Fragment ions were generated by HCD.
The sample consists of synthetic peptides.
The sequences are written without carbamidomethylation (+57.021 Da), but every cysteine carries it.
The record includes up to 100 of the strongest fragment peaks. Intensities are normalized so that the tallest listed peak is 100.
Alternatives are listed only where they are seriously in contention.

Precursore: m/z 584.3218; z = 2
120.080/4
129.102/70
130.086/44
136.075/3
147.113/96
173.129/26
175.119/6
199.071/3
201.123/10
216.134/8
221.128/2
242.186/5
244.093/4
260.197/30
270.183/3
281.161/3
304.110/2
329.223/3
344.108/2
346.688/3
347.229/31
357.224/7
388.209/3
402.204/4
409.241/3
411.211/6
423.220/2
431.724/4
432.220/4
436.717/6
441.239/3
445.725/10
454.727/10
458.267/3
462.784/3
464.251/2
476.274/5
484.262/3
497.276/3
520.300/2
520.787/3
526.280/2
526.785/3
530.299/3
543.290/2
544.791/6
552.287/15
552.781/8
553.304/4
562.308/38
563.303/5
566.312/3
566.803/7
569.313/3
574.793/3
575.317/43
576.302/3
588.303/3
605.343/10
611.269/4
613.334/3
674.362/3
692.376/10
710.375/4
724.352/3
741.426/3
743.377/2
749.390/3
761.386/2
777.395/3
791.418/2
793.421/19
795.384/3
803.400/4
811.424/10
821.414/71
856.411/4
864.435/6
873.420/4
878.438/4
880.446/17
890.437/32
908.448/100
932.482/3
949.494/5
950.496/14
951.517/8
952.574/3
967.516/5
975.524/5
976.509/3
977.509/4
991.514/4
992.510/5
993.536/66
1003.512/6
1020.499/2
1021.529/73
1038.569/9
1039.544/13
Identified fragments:
| m/z | ion |
|---|---|
| 120.08 | Imm-F |
| 129.10 | y1-H2O |
| 130.09 | y1-NH3 |
| 147.11 | y1 |
| 173.13 | a2 |
| 201.12 | b2 |
| 242.19 | y2-H2O |
| 260.20 | y2 |
| 329.22 | y3-H2O |
| 346.69 | b6^2+ |
| 347.23 | y3 |
| 357.22 | b3 |
| 402.20 | b7-H2O^2+ |
| 411.21 | b7^2+ |
| 441.24 | b4-NH3 |
| 445.73 | b8-H2O^2+ |
| 454.73 | b8^2+ |
| 458.27 | b4 |
| 476.27 | y4 |
| 484.26 | y8^2+ |
| 563.30 | y5 |
| 575.32 | prec-H2O^2+ |
| 605.34 | b5 |
| 674.36 | b6-H2O |
| 692.38 | b6 |
| 710.38 | y6 |
| 793.42 | a7 |
| 803.40 | b7-H2O |
| 811.42 | y7 |
| 821.41 | b7 |
| 880.45 | a8 |
| 890.44 | b8-H2O |
| 908.45 | b8 |
| 950.50 | y8-NH3 |
| 967.52 | y8 |
| 993.54 | a9 |
| 1003.51 | b9-H2O |
| 1021.53 | b9 |
First choice: TVRTFSESLK [near certain, 99%]
Mods: none | Intensity explained: 75% | Precursor neutral mass: 1166.629 Da | Order taken from the database: T1-V2